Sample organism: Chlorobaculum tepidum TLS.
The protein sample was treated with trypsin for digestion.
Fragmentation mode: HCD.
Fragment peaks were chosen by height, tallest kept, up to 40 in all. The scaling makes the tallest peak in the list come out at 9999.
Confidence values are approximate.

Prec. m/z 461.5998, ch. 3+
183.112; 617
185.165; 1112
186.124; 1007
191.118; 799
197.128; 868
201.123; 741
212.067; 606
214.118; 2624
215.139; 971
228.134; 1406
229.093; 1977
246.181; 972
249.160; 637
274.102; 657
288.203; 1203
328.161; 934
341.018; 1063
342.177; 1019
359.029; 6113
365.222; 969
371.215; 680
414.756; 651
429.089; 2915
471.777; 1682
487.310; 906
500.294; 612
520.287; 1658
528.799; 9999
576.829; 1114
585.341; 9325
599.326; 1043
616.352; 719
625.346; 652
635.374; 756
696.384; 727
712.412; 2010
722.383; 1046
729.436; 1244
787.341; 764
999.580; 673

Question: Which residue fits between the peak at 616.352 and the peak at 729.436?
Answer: Observed difference: 113.084. Matching residue: leucine or isoleucine (L/I). Residue mass: 113.084.

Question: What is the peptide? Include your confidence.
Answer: GGVINNVLEVGRR
Conf.: 99%
Runners-up: none close

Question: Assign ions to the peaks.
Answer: a3 186.124 | b3 214.118 | int IN 228.134 | int NN 229.093 | int NNV 328.161 | int INN 342.177 | y6 2+ 365.222 | y3-NH3 371.215 | y7 2+ 414.756 | y8 2+ 471.777 | y4 487.310 | y9-NH3 2+ 520.287 | y9 2+ 528.799 | y10-NH3 2+ 576.829 | y10 2+ 585.341 | y5-NH3 599.326 | y5 616.352 | y6-NH3 712.412 | y6 729.436

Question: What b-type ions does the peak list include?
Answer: b3.